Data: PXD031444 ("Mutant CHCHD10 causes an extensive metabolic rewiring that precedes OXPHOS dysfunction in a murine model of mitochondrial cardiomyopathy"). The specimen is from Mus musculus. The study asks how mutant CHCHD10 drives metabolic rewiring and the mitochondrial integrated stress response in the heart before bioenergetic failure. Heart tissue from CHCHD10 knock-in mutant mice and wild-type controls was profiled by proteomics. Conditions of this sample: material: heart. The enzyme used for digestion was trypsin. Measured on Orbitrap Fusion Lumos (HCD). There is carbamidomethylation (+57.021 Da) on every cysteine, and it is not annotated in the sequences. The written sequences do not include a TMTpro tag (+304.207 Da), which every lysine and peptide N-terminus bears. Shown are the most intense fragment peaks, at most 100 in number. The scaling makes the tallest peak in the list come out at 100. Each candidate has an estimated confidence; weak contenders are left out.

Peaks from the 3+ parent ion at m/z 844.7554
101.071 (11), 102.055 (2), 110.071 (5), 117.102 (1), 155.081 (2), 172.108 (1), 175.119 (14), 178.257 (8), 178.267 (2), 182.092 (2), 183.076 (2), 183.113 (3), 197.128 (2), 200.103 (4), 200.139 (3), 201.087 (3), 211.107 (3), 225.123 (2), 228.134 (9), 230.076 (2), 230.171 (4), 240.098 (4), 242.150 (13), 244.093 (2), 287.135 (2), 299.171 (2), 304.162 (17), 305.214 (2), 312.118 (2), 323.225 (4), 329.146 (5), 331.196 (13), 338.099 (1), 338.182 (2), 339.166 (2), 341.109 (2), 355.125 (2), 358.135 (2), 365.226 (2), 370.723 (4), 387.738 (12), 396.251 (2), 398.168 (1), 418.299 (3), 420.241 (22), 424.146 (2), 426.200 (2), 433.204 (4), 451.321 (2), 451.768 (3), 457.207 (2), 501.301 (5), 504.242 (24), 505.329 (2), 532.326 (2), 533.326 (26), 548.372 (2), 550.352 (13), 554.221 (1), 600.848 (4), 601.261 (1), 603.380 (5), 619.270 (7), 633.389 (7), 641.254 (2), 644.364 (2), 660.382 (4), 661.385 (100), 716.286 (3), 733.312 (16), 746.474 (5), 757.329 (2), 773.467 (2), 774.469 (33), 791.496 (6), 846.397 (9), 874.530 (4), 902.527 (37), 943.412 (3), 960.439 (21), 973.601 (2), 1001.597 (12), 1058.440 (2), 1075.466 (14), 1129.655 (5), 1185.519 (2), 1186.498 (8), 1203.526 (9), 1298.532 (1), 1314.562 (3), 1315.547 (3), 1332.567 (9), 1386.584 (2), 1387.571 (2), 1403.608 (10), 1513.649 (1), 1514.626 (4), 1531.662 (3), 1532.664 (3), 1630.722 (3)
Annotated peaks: 175.119 y1, 304.162 y2, 433.204 y3, 504.242 y4, 619.270 y5, 733.312 y6, 846.397 y7, 960.439 y8, 1075.466 y9, 1203.526 y10, 1332.567 y11, 1403.608 y12, 1531.662 y13, 1630.722 y14, 420.241 b1, 533.326 b2, 661.385 b3, 774.469 b4, 902.527 b5, 1001.597 b6, 1129.655 b7, 287.135 y2-NH3, 601.261 y5-H2O, 716.286 y6-NH3, 943.412 y8-NH3, 1058.440 y9-NH3, 1185.519 y10-H2O, 1186.498 y10-NH3, 1314.562 y11-H2O, 1315.547 y11-NH3, 1386.584 y12-NH3, 1513.649 y13-H2O, 1514.626 y13-NH3, 757.329 y13-H2O(2+), 644.364 b3-NH3, 505.329 a2, 633.389 a3, 746.474 a4, 874.530 a5, 973.601 a6, 172.108 internal QA-CO, 183.076 internal AE-H2O, 200.103 internal QA, 200.139 internal QV-CO, 201.087 internal AE, 228.134 internal QV, 230.076 internal DN, 242.150 internal LQ, 244.093 internal QD, 299.171 internal VQA, 329.146 internal QAE, 358.135 internal QDN, 457.207 internal QAEQ, 101.071 Imm-Q, 102.055 Imm-E, 305.214 intact tag, 1532.664 y13 isotope
Hits:
  DLQLQVQAEQDNLNDAEER [0.99]
Molecular formula: C98[13C]7H171N29[15N]2O41; Precursor mass error: +0.8 ppm; Cleavages seen: 18 of 18; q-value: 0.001; Protein: Myosin-6 (Myh6, Q02566); Residues: 888-906; Cleavage: one end was not made by the enzyme